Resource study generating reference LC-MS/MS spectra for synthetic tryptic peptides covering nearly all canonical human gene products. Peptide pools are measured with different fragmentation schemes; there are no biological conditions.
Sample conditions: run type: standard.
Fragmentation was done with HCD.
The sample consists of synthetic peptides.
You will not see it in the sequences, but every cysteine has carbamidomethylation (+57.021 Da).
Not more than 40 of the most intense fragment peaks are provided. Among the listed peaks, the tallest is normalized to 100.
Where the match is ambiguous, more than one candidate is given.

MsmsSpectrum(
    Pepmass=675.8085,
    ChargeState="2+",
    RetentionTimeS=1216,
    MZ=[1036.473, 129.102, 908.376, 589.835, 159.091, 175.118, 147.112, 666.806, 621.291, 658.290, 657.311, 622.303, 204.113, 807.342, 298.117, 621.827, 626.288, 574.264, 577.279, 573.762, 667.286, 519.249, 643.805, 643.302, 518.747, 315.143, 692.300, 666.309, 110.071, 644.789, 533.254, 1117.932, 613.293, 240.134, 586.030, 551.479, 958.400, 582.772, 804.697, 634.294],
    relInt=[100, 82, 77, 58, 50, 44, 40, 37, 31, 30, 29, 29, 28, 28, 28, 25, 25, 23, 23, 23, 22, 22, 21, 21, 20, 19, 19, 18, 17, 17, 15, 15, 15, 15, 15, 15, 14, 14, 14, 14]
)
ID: WQKTDDELCR (confidence 99%)
Modified residues: only the fixed ones
Elemental formula: C56H87N17O20S
Theoretical neutral mass: 1349.6034 Da
Share of listed intensity explained: 48%
Neutral mass: 1349.602 Da
Residues the ladder does not order: E7-C9
Peaks accounted for: y8 1036.473, y7 908.376, Imm-W 159.091, y1 175.118, p-18^2 666.806, y6 807.342, b2-17 298.117, y9-17^2 574.264, y4 577.279, y9-18^2 573.762, p-17^2 667.286, y8^2 iso1 519.249, y8^2 518.747, b2 315.143, y5 692.300, y9^2 582.772